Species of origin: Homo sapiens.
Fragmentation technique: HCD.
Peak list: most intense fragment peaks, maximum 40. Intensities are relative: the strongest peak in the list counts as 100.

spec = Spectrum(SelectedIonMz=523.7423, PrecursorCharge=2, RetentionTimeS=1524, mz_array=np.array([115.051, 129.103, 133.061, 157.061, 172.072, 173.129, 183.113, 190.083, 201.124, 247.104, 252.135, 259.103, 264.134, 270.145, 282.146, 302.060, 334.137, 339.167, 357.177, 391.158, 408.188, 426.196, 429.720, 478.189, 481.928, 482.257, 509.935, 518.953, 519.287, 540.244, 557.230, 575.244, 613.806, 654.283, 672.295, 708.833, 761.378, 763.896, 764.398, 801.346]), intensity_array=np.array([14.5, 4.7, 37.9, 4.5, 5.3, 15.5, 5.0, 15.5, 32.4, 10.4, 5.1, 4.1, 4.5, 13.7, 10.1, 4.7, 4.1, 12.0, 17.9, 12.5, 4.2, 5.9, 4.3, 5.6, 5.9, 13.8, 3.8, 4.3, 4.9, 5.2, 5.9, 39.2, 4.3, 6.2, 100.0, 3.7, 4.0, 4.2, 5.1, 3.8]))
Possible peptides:
1. LSSSPPSGSGGGG, probability 99%
PTMs: none; Molecular formula: C41H67N13O19; Monoisotopic mass: 1045.4676 Da; Mass error: +2.3 ppm; Bond coverage: 9 of 12; Precursor neutral mass: 1045.470 Da; Residues the ladder does not order: L1-S2
Fragment ions: y2 (133.061), y3 (190.083), y4 (247.104), y5 (334.137), y6 (391.158), y7 (478.189), y8 (575.244), y9 (672.295), b2 (201.124), y2-H2O (115.051), y3-H2O (172.072), y8-H2O (557.230), y9-H2O (654.283), b2-H2O (183.113), b3-H2O (270.145), b4-H2O (357.177), a2 (173.129), internal GSGG (259.103), internal SPP-H2O (264.134), internal SPP (282.146), internal PPSG (339.167), internal PPSGS (426.196)